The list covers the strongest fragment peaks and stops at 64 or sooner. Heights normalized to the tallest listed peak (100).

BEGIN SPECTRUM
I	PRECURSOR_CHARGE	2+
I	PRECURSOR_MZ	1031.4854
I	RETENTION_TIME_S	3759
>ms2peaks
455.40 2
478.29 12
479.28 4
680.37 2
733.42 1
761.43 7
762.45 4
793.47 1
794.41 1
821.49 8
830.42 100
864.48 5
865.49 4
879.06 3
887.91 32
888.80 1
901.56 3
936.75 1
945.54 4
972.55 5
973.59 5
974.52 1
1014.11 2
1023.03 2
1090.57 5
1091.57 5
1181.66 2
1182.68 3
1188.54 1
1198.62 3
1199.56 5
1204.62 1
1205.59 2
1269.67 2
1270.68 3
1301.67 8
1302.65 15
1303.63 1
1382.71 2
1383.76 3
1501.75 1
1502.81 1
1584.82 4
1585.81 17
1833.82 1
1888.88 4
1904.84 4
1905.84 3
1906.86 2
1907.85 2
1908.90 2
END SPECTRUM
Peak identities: 478.29 (y4), 680.37 (y6 +SD), 793.47 (y7 +L), 864.48 (y8 +A), 1090.57 (y10 +PE), 1301.67 (y12 +PN), 887.91 (y14^2 +DK[TMT6plex]), 1888.88 (y15 +D), 761.43 (b4), 972.55 (b6 +PN), 1198.62 (b8 +PE), 1269.67 (b9 +A), 1382.71 (b10 +L), 1584.82 (b12 +SD), 1181.66 (b8-NH3), 830.42 (y13^2 or a5), 479.28 (y4+i), 762.45 (b4+i)
Likeliest peptide: [Acetyl]-MDDK[TMT6plex]PNPEALSDSSER, probability 99%
Mods: acetylation on the N-terminus and a TMT 6/10/11-plex tag on K4; Calculated monoisotopic mass: 2060.9524 Da; Cleavages seen: 8 of 15; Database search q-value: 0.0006; Protein: Manganese-dependent ADP-ribose/CDP-alcohol diphosphatase (ADPRM, Q3LIE5); Residues: 1-16; Protein's organism: Homo sapiens; Precursor neutral mass: 2060.956 Da; Order not fixed by the main ion series: D3-K4, P5-N6, P7-E8, S11-D12, S13-R16

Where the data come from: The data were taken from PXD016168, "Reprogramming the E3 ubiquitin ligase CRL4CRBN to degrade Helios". The biological material was derived from Homo sapiens. Conditions of this sample: run type: fraction series; strain: Jurkat; material: cells; health: T-cell acute lymphoblastic leukemia cell line; time: 4 hours; tmt channels: vehicle (DMSO) x3, ALV1 1 µM, ALV2 1 µM; fraction: 23. Protease for the digest: trypsin. For these measurements the instrument was Orbitrap Fusion Lumos and fragmentation was done by CID. Fragment tolerance: 0.5 m/z.